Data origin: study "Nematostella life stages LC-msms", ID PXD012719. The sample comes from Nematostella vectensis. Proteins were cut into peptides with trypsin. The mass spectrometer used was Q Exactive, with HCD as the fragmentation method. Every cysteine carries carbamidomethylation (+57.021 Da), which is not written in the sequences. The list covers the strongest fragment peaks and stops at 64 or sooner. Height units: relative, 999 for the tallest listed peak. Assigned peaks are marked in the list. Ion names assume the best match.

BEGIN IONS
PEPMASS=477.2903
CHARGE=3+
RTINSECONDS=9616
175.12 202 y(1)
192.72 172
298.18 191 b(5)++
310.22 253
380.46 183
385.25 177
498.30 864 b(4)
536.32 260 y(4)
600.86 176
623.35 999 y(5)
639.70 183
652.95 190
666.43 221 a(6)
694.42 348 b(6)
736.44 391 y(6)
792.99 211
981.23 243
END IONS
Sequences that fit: {"LREVPVLSTLFR": "99%"}
PTMs: none
Mass error: +2.6 ppm
Bond coverage: 6 of 11
Taxon: Nematostella vectensis
Observed mass: 1428.849 Da